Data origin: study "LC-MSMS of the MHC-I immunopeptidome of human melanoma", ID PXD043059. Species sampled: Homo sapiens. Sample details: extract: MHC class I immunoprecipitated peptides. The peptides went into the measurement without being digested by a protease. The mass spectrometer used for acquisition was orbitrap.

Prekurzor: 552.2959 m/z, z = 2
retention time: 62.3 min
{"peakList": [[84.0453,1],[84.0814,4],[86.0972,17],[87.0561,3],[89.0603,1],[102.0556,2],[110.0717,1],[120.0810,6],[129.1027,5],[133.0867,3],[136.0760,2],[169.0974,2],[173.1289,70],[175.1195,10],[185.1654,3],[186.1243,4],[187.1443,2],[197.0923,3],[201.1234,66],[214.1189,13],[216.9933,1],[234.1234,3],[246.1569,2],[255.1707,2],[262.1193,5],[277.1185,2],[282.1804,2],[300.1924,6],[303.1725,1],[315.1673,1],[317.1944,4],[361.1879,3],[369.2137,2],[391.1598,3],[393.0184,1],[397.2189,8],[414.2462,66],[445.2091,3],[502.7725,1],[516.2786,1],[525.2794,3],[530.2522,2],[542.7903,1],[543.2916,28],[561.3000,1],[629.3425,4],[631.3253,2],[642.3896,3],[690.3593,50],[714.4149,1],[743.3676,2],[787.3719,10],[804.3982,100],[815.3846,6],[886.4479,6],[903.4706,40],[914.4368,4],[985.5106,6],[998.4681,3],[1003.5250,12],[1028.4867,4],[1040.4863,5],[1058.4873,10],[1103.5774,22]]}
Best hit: SLVNFEPAAR
Estimated confidence: 99%
Theoretical neutral mass: 1102.5771 Da; Mass error: +0.1 ppm; Bond coverage: 7 of 9; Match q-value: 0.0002; From protein: Pecanex-like protein 1 (PCNX1, Q96RV3); Species: Homo sapiens; Measured neutral mass: 1102.577 Da
Fragment assignments: 175.1195 (y1); 246.1569 (y2); 317.1944 (y3); 414.2462 (y4); 543.2916 (y5); 804.3982 (y7); 903.4706 (y8); 201.1234 (b2); 300.1924 (b3); 561.3000 (b5); 397.2189 (y4-NH3); 525.2794 (y5-H2O); 787.3719 (y7-NH3); 886.4479 (y8-NH3); 282.1804 (b3-H2O); 173.1289 (a2); 169.0974 (PA internal); 186.1243 (VN-CO internal); 214.1189 (VN internal); 234.1234 (NF-CO internal); 262.1193 (NF internal); 277.1185 (FE internal); 361.1879 (VNF internal); 391.1598 (NFE internal); 445.2091 (FEPA internal); 84.0453 (imm. E-H2O); 86.0972 (imm. L/I); 87.0561 (imm. N); 102.0556 (imm. E); 120.0810 (imm. F)